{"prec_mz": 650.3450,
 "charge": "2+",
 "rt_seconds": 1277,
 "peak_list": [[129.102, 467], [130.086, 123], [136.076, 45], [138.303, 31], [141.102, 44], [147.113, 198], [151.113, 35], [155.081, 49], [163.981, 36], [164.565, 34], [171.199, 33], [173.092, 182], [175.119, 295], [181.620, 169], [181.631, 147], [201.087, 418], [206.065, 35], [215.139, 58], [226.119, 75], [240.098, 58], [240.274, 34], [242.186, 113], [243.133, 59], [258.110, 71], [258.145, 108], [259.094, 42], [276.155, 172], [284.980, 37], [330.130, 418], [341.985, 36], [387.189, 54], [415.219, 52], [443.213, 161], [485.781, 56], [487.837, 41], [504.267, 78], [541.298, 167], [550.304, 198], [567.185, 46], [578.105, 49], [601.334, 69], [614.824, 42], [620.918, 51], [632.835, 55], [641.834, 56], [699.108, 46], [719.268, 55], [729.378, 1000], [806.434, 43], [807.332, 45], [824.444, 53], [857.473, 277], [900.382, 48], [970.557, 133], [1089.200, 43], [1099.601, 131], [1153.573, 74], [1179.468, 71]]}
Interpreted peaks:
| m/z | ion |
|---|---|
| 729.378 | y_6 |
| 129.102 | y_1-H2O |
| 201.087 | b_2 |
| 330.130 | b_3 |
| 857.473 | y_7 |
| 550.304 | y_9^2 |
| 147.113 | y_1 |
| 173.092 | a_2 |
| 276.155 | y_2 |
| 541.298 | y_9-H2O^2 |
| 443.213 | b_4 |
| 970.557 | y_8 |
| 1099.601 | y_9 |
| 130.086 | y_1-NH3 |
| 242.186 | int(LK) |
| 258.145 | y_2-H2O |
| 504.267 | y_4 |
| 226.119 | int(PQ) |
| 1153.573 | b_10 |
| 243.133 | int(EL) |
| 215.139 | int(EL-CO) |
| 641.834 | parent-NH3^2 |
| 485.781 | y_8^2 |
| 387.189 | y_3-H2O |
| 415.219 | a_4 |
| 614.824 | y_10^2 |
| 259.094 | int(EE) |
Candidates:
1. AEELKPQVEEK (prob. 99%)
PTMs: none | Molecular formula: C56H94N14O21 | Calculated mass: 1298.6718 Da | Error: +2.8 ppm | Matched intensity: 72% | Backbone bonds with an ion: 8 of 10 | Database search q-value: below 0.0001

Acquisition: The sample material stems from Cricetulus griseus. Sample conditions: strain: CHO-K1GS (non-antibody producing); material: cell pellet; medium: CD FortiCHO with 4 mM L-glutamine; treatment: cycloheximide before harvest; dose: 100 µg/ml for 5 min; time: 96 h (exponential phase). Proteins were digested with trypsin. These are HCD spectra acquired on Orbitrap Eclipse.